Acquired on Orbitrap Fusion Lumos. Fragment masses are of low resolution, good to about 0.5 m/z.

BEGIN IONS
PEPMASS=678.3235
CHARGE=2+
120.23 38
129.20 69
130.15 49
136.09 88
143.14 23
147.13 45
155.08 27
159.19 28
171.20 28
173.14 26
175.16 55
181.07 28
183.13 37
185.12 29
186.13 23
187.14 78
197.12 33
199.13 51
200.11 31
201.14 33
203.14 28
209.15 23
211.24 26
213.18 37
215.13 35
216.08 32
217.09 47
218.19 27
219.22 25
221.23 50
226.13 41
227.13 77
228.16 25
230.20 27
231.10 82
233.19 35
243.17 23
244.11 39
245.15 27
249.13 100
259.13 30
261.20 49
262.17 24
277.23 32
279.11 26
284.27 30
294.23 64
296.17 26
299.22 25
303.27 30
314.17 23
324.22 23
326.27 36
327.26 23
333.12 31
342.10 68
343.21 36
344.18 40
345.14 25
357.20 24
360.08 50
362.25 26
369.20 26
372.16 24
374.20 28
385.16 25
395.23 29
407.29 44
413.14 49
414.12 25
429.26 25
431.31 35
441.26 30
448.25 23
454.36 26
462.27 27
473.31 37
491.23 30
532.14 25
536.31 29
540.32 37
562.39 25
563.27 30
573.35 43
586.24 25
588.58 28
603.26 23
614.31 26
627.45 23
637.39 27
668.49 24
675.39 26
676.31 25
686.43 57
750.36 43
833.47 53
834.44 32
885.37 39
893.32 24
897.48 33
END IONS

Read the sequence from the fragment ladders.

A neutral mass of 1354.632 Da follows from the precursor at m/z 678.3235 with charge 2+.

In the y series, reading runs from the C-terminus and begins at water plus a proton (19.018):
y1 147.13: +128.11 = K/Q
y2 294.23: +147.10 = possibly F, or M(+15.99)
y3 407.29: +113.06 = L/I
y4 536.31: +129.02 = E
y5 637.39: +101.08 = T
y6 750.36: +112.97 = L/I
y7 897.48: +147.12 = F
From the last y ion to the intact peptide (MH+): 458.16 = residues not identified by this step

Combined: (458.16 Da)FLTEL(147.10 Da)(K/Q). These steps give only the mass of each gap. Mass does not tell L from I, so L stands for either.

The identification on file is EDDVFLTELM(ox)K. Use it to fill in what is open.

Gap 458.16 -> EDDV (458.165)
Gap 147.10 -> M(ox) (147.035)
Whole peptide: calculated 1354.633 Da, measured 1354.632.

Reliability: 0.99
Explained peaks: 120.23 [imm. F], 147.13 [y(1)], 217.09 [a(2)], 294.23 [y(2)], 342.10 [b(3)-18], 360.08 [b(3)], 407.29 [y(3)], 441.26 [b(4)-18], 536.31 [y(4)], 637.39 [y(5)], 750.36 [y(6)], 897.48 [y(7)]